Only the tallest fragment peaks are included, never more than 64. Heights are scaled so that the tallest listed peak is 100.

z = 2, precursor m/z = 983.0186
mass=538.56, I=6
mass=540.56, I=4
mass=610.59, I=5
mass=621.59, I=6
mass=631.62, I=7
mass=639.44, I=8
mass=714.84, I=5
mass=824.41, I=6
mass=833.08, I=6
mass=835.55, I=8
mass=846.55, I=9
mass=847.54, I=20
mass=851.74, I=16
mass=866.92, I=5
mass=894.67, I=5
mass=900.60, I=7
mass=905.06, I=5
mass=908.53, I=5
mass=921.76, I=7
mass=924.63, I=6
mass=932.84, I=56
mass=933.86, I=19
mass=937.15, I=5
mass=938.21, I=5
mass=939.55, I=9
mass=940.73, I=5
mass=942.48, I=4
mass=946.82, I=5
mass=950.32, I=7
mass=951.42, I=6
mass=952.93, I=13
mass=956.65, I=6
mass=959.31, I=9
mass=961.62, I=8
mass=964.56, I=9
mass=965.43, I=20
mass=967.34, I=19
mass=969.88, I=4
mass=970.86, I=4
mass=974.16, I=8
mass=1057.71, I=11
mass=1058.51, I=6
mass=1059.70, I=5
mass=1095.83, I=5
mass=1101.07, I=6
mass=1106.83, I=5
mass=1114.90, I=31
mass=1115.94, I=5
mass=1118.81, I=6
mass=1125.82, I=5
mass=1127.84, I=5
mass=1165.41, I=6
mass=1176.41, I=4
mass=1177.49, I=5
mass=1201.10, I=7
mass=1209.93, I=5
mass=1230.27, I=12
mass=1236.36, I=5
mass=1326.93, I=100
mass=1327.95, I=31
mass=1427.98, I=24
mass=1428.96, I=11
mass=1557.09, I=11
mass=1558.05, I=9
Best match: VPVLETPDGPISESNAIAR
Conf.: secure, 99%
Formula: C85H141N23O30; Theoretical neutral mass: 1964.0215 Da; Precursor mass error: +0.6 ppm; Intensity explained: 45%; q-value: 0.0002; Observed mass: 1964.023 Da; Order not fixed by the main ion series: V1-L4, P7-D8, P10-I11, S12-E13, S14-R19
Fragment assignments: 631.62 [y6], 847.54 [y8], 1057.71 [y10], 1114.90 [y11], 1326.93 [y13], 1427.98 [y14], 714.84 [y14^2+], 1557.09 [y15], 538.56 [b5], 639.44 [b6], 851.74 [b8], 908.53 [b9], 1118.81 [b11], 621.59 [b6-18], 1115.94 [y11 isotope], 1327.95 [y13 isotope], 1428.96 [y14 isotope], 1558.05 [y15 isotope]

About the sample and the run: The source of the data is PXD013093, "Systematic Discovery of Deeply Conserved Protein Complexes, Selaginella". Source organism: Selaginella moellendorffii. Sample conditions: run type: fraction series; material: green tissue; extract: native protein extract, size exclusion chromatography; fraction: SEC fraction 12. The proteins underwent trypsin digestion. The peptides were measured on Orbitrap Fusion Lumos. Fragment tolerance: 0.5 m/z.